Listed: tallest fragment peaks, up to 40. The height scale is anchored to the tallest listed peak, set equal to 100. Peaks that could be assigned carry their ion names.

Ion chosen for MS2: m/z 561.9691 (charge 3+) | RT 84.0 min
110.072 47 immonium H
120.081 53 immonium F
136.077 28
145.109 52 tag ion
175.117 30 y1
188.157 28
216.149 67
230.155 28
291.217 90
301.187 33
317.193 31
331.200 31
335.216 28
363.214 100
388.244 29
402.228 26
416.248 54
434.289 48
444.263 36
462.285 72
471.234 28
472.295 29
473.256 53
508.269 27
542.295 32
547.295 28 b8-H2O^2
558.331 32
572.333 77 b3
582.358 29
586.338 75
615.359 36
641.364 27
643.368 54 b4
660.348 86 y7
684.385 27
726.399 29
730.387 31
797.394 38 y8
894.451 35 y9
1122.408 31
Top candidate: [iTRAQ4plex]-WLQAFPHSAAAQGR
Confidence: very likely
Modified residues: an iTRAQ 4-plex tag on the N-terminus
Elemental formula: C74[13C]3H114N23[15N]O19
Calculated monoisotopic mass: 1682.8763 Da
Matched intensity: 29%
Source protein: dTDP-glucose 4,6-dehydratase (rfbB, A0A2W1KL37)
Location: 289-302
Protein's organism: Acidithiobacillus ferrooxidans
Neutral mass: 1682.885 Da
Residues whose order the peaks leave open: W1-Q3, S8-G13

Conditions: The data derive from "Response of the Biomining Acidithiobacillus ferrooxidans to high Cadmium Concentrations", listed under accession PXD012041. Source organism: Acidithiobacillus ferrooxidans ATCC 53993. Experimental condition: strain: ATCC 53993; material: cells; itraq mix: control (114), adapted to 100 mM CdSO4 (115), 60 min shock in 75 mM CdSO4 (116). Peptides were produced with trypsin as the protease. The mass spectrometer was TripleTOF 5600.